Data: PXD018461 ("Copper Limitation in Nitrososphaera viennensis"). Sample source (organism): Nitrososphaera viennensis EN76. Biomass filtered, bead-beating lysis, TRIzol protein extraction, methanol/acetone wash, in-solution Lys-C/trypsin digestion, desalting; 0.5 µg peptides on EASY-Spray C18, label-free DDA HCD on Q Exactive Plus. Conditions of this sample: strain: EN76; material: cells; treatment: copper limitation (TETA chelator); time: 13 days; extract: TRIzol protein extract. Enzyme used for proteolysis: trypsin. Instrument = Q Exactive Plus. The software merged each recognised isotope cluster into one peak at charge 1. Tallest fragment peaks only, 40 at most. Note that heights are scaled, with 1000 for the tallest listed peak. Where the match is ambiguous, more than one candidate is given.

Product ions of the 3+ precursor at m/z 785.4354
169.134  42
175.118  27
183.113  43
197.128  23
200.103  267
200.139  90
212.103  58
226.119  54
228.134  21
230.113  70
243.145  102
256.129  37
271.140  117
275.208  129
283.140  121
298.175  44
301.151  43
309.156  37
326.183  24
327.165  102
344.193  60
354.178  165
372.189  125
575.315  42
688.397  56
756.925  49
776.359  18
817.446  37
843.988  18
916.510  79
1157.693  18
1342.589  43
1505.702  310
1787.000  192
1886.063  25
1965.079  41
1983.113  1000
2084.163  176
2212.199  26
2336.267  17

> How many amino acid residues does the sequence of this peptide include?
The peptide is 24 residues long.

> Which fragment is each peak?
275.21 [y2], 575.32 [y6], 688.40 [y7], 817.45 [y8], 916.51 [y9], 1157.69 [y11], 1787.00 [y17], 1886.06 [y18], 1983.11 [y19], 2084.16 [y20], 2212.20 [y22], 200.10 [b3], 271.14 [b4], 372.19 [b5], 1965.08 [b21], 354.18 [b5-18], 243.15 [a4], 344.19 [a5], 169.13 [int(PV-28)], 197.13 [int(PV)], 212.10 [int(QT-18)], 230.11 [int(QT)], 298.18 [int(TPV)], 301.15 [int(GDK)], 327.17 [int(GATP)]

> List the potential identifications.
AAGATPVTGLEQTLKVEIGAGDKK, almost certain

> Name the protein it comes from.
Uncharacterized protein (NVIE_1457, A0A060HQ44), residues 75 to 98.

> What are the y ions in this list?
y2, y6, y7, y8, y9, y11, y17, y18, y19, y20 and y22.

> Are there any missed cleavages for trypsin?
Missed sites: 2, after K15 and K23.

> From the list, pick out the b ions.
b3, b4, b5 and b21.